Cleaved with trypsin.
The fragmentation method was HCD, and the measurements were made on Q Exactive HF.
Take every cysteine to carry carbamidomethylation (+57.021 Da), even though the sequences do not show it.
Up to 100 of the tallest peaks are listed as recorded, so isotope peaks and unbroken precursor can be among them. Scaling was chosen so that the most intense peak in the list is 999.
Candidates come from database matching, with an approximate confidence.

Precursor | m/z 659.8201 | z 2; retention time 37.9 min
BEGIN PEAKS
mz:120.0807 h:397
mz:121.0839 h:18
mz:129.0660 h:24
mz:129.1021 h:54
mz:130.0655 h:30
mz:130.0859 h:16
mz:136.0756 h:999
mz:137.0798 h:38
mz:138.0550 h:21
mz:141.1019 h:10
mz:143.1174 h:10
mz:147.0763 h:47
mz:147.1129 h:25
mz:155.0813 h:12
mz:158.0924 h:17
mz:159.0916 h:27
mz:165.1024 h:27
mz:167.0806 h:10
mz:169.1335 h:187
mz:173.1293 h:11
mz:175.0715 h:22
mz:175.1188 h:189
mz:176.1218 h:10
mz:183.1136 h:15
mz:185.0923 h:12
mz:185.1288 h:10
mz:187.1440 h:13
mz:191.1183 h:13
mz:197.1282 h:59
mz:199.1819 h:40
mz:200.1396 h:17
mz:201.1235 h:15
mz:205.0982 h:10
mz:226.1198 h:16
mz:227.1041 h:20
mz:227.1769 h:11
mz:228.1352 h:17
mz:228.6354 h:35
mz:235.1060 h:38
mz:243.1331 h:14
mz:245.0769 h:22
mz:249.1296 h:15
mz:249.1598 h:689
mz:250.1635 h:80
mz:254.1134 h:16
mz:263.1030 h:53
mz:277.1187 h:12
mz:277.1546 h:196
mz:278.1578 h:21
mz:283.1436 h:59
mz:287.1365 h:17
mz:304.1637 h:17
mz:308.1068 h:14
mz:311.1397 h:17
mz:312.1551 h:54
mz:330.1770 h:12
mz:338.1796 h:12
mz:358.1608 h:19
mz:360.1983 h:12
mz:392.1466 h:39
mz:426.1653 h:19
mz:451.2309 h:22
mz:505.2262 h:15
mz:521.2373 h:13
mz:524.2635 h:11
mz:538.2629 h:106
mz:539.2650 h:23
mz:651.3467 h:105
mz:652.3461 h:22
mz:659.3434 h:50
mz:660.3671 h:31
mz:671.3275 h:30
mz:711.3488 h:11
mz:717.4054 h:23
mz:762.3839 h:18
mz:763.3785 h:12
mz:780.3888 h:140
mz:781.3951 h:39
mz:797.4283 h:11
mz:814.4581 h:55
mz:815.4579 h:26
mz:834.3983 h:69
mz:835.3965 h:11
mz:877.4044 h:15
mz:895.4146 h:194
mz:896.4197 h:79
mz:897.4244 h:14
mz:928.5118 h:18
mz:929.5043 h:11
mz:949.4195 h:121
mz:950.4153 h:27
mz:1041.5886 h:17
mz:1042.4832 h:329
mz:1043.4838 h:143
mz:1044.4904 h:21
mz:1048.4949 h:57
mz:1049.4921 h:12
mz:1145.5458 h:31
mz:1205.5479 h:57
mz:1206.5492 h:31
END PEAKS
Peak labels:
120.08,immonium F
121.08,immonium F M+1
136.08,immonium Y
137.08,immonium Y M+1
158.09,y_1-NH3
173.13,int LS-CO
175.12,y_1
176.12,y_1 M+1
183.11,int LS-H2O
201.12,int LS
235.11,int SF
243.13,int EL
245.08,int DE
249.16,a_2
250.16,a_2 M+1
263.10,int FD
277.12,int FE
277.15,b_2
278.16,b_2 M+1
283.14,int YF-CO
287.14,y_2-NH3
304.16,y_2
311.14,int YF
358.16,int DEL
392.15,int FDE
426.17,int YFD
451.23,y_3
505.23,int FDEL
521.24,b_4-H2O
538.26,y_4
539.27,y_4 M+1
651.35,y_5
652.35,y_5 M+1
762.38,y_6-H2O
780.39,y_6
781.40,y_6 M+1
877.40,y_7-H2O
895.41,y_7
896.42,y_7 M+1
897.42,y_7 M+2
1042.48,y_8
1043.48,y_8 M+1
1044.49,y_8 M+2
1205.55,y_9
1206.55,y_9 M+1
Potential peptides:
  LYFDELSFER (prob. 0.99)
Modifications: none
Molecular formula: C62H87N13O19
Precursor error: +1.2 ppm
Bond coverage: 9 of 9
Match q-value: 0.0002
Measured neutral mass: 1317.626 Da
Order not fixed by the main ion series: none
Looks chimeric with: YILNPPFLNAR (2+, m/z 659.37): y_3 360.20, y_6 717.41, y_7 814.46, y_9 1041.59